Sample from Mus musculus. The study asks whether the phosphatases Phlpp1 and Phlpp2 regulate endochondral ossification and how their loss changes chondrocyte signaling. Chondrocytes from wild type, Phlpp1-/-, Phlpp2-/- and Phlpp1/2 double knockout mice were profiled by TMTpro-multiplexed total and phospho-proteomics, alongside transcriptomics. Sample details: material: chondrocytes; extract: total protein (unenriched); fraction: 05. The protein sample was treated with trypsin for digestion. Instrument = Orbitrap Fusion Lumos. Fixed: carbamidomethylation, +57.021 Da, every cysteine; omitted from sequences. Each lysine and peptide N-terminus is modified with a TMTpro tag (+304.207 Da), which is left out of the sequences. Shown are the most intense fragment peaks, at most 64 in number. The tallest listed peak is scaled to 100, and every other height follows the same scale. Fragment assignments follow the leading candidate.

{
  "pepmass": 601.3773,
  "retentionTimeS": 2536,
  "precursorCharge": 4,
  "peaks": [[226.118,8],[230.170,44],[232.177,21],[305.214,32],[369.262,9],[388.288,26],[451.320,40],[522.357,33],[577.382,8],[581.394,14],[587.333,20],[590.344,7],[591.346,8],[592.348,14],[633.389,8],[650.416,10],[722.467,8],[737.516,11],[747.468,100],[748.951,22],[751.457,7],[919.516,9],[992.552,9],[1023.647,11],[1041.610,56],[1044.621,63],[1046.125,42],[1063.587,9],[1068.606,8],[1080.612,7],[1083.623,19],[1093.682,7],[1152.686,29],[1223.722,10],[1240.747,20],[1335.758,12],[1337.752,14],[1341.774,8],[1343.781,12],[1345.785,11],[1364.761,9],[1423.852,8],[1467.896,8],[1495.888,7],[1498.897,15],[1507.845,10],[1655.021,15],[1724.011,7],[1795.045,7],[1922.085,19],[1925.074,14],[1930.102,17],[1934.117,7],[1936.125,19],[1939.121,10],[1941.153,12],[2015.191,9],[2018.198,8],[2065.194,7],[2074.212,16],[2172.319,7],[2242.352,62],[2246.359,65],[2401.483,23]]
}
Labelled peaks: y1 (451.32) | y2 (522.36) | y3 (650.42) | y4 (747.47) | b1 (737.52) | b1^2 (369.26) | b5 (1023.65) | b6 (1152.69) | b7 (1223.72) | y3-17 (633.39) | intact tag (305.21)
Likeliest peptide: KAASGEAKPQAK
Est. probability: 99%
Chemical formula: C82[13C]28H188N20[15N]8O29 | Error: +0.1 ppm | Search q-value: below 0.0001 | From protein: Histone H1.2 (H1-2, P15864) | Observed mass: 2401.480 Da | Residues the ladder does not order: A2-G5